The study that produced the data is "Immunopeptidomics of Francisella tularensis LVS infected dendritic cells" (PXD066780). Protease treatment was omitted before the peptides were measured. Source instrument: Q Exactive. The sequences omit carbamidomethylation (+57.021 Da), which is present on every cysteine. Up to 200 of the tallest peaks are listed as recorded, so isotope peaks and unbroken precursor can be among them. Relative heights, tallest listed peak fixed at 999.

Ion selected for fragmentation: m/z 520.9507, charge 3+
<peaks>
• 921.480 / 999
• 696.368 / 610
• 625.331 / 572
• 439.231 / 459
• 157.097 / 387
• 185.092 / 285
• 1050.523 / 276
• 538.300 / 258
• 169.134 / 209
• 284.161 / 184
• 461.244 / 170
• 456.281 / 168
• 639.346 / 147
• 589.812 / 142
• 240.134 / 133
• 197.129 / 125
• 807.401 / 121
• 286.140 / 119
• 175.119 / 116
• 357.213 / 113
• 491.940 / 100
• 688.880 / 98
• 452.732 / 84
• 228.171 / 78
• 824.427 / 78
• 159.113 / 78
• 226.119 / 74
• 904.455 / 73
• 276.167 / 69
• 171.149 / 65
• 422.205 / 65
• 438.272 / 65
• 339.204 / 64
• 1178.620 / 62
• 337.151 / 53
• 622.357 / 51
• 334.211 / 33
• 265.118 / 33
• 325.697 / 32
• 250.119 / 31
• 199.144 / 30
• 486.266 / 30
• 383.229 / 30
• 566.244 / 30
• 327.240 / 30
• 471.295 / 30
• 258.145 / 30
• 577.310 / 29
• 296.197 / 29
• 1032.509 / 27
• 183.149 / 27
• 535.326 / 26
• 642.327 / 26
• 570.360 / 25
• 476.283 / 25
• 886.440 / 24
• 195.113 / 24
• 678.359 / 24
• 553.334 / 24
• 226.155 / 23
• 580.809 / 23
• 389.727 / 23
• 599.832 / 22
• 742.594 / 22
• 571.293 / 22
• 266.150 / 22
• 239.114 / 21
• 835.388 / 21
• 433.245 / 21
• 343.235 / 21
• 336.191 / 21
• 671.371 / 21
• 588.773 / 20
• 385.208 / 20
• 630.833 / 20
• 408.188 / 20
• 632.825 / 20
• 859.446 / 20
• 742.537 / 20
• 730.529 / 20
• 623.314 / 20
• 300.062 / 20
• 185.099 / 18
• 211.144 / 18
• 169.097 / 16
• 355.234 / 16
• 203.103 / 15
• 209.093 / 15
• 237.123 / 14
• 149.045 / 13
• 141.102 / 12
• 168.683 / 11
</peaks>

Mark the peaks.
175.119: y1
276.167: y2
439.231: y3
538.300: y4
625.331: y5
696.368: y6
824.427: y7
921.480: y8
461.244: y8^2
1050.523: y9
1178.620: y10
589.812: y10^2
639.346: y11^2
688.880: y12^2
491.940: y13^3
185.092: b2
284.161: b3
383.229: b4
433.245: b8^2
422.205: y3-17
678.359: y6-18
807.401: y7-17
904.455: y8-17
452.732: y8-17^2
1032.509: y9-18
580.809: y10-18^2
630.833: y11-17^2
266.150: b3-18
622.357: b6-18
157.097: a2
355.234: a4
169.134: internal PV-28
171.149: internal VV-28
197.129: internal PV
199.144: internal VV
226.119: internal PQ
228.171: internal VK
237.123: internal YT-28
240.134: internal KE-18
258.145: internal KE
265.118: internal YT
296.197: internal PVV
327.240: internal VVK
339.204: internal VKE-18
357.213: internal VKE
456.281: internal VVKE
553.334: internal PVVKE

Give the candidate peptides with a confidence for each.
- SPVVKEPQASVYTR	0.99